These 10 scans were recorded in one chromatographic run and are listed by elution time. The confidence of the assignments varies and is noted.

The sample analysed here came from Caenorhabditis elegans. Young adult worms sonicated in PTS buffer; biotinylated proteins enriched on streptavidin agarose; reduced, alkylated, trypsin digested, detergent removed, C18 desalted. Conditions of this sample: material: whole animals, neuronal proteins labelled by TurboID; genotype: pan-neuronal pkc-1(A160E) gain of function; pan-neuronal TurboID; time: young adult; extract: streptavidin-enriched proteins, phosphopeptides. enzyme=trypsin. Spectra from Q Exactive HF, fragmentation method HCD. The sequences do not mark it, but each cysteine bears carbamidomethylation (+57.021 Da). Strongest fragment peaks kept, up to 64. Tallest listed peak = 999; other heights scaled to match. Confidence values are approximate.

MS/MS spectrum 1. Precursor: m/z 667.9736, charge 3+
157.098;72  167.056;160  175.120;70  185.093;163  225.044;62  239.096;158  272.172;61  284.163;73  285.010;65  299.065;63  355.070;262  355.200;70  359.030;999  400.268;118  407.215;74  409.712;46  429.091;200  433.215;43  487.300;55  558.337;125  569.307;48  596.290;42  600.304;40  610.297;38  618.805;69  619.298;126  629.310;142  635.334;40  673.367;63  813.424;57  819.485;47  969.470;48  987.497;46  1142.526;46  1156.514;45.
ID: SPVAKS[Phospho]PVASSS[Phospho]ADASPKR
Confidence: 0.85
Alternatives: SPVAKS[Phospho]PVASS[Phospho]SADASPKR, 0.10
The site of the modification is ambiguous.
Peak annotations (first sequence): a2 (157.098); y1 (175.120); b2 (185.093); b3 (284.163); b4 (355.200); y3 (400.268); y8-H3PO4^2 (407.215); y4 (487.300); y5 (558.337); y6 (673.367); y8-H3PO4 (813.424); b9-H3PO4 (819.485); y10-H3PO4 (987.497); y11 (1156.514)

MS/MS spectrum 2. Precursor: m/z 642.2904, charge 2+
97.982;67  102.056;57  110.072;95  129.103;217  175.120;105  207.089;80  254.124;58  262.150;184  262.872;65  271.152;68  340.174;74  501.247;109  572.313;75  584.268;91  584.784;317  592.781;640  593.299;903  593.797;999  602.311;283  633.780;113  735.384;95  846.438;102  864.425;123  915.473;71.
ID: NRS[Phospho]PSVDSVSR
Confidence: 0.85
Peak annotations: y1 (175.120); b2-NH3 (254.124); y2 (262.150); b2 (271.152); b3-H3PO4 (340.174); parent-H3PO4^2 (593.299); parent-H3PO4^2 iso1 (593.797); parent-NH3^2 (633.780); y8 (846.438)

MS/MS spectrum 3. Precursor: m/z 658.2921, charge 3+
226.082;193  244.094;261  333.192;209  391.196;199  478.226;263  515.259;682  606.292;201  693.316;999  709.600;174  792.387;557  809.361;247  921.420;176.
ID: SRTST[Phospho]PVNEEVSQSESR
Confidence: 0.45
Alternatives: SRTS[Phospho]TPVNEEVSQSESR, 0.20; S[Phospho]RTSTPVNEEVSQSESR, 0.20; SRT[Phospho]STPVNEEVSQSESR, 0.10
The site of the modification is ambiguous.
Peak annotations (first sequence): NE-H2O internal (226.082); NE internal (244.094); y3 (391.196); y4 (478.226); b5-H3PO4 (515.259); y5 (606.292); y6 (693.316); y7 (792.387); b7 (809.361); y8 (921.420)

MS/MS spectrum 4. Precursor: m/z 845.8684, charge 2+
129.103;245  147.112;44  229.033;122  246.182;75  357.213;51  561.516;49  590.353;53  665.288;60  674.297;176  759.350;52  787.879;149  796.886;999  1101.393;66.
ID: GVRFS[Phospho]DDEDSKEVK
Confidence: 0.90
Peak annotations: a2 (129.103); y1 (147.112); y2 (246.182); y3-H2O (357.213); y5 (590.353); b12-H3PO4^2 (674.297); b7-H3PO4 (759.350); parent-H3PO4^2 (796.886); b9 (1101.393)

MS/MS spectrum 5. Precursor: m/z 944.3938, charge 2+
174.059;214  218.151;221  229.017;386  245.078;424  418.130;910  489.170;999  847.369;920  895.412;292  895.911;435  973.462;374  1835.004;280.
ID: [Acetyl]-MEDASQLSNS[Phospho]QNDKAK
Confidence: 0.60
Alternatives: [Acetyl]-MEDASQLS[Phospho]NSQNDKAK, 0.25
The site of the modification is ambiguous.
Peak annotations (first sequence): b1 (174.059); y2 (218.151); ED internal (245.078); b3 (418.130); b4 (489.170); parent-H3PO4^2 (895.412); parent-H3PO4^2 iso1 (895.911); y9-H3PO4 (973.462)

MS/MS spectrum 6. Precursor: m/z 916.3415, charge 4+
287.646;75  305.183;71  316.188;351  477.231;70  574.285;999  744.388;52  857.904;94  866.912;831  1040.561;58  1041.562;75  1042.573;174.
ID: EKDLDES[Phospho]DDMTENEDHDEM[Oxidation]ANEDDGIPSNEK
Confidence: 0.25
Alternatives: EKDLDES[Phospho]DDM[Oxidation]TENEDHDEMANEDDGIPSNEK, 0.20; EKDLDESDDM[Oxidation]T[Phospho]ENEDHDEMANEDDGIPSNEK, 0.10
The site of the modification is ambiguous.
Peak annotations (first sequence): y5^2 (287.646); y4 (477.231); y5 (574.285); y7 (744.388)

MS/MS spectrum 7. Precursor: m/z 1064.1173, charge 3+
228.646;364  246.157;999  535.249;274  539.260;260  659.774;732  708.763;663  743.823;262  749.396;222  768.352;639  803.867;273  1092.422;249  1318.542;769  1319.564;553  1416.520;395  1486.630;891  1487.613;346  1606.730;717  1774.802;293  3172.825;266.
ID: HKDGTPIQDGEEIDAPAPES[Phospho]TEEESSDAR
Confidence: 0.50
Alternatives: HKDGTPIQDGEEIDAPAPEST[Phospho]EEESSDAR, 0.35
The site of the modification is ambiguous.
Peak annotations (first sequence): y2 (246.157); y5 (535.249); b5 (539.260); y12-H3PO4^2 (659.774); y12^2 (708.763); y14-H3PO4^2 (743.823); b7 (749.396); b14^2 (768.352); b15^2 (803.867); y12-H3PO4 (1318.542); y12 (1416.520); y14-H3PO4 (1486.630); b15 (1606.730)

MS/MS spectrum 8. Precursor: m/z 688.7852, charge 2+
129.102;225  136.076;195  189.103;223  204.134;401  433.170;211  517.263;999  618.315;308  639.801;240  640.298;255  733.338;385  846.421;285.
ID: SFS[Phospho]ELDTPSEGK
Confidence: 0.55
Alternatives: S[Phospho]FSELDTPSEGK, 0.35
The site of the modification is ambiguous.
Peak annotations (first sequence): y1-H2O (129.102); y2 (204.134); b4-H3PO4 (433.170); y5 (517.263); y6 (618.315); parent-H3PO4^2 (639.801); parent-H3PO4^2 iso1 (640.298); y7 (733.338); y8 (846.421)

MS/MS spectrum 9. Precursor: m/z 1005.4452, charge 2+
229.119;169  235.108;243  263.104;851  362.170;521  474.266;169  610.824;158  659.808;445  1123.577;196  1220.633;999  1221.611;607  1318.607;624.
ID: DFVESNPPPSELGS[Phospho]PTTR
Confidence: 0.80
Alternatives: DFVESNPPPS[Phospho]ELGSPTTR, 0.10
The site of the modification is ambiguous.
Peak annotations (first sequence): VE internal (229.119); a2 (235.108); b2 (263.104); b3 (362.170); y4 (474.266); y12-H3PO4^2 (610.824); y12^2 (659.808); y11-H3PO4 (1123.577); y12-H3PO4 (1220.633); y12 (1318.607)

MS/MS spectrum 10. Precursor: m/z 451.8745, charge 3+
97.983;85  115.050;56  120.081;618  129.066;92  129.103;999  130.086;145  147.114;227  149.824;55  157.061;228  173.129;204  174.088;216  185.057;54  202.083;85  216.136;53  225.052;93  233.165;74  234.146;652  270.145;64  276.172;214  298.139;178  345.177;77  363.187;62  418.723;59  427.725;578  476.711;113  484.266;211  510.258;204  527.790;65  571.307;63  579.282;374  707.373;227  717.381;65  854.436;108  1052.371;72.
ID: NSSLFKS[Phospho]FESK
Confidence: 0.99
Peak annotations: immonium F (120.081); y1-H2O (129.103); y1-NH3 (130.086); y1 (147.114); a2 (174.088); b2-NH3 (185.057); b2 (202.083); y2-H2O (216.136); y2 (234.146); FK internal (276.172); y3-H2O (345.177); y3 (363.187); y7-H3PO4^2 (427.725); y7^2 (476.711); y8-H3PO4^2 (484.266); y4 (510.258); y9-H3PO4^2 (527.790); y10-H3PO4^2 (571.307); y5-H3PO4 (579.282); y6-H3PO4 (707.373); y7-H3PO4 (854.436)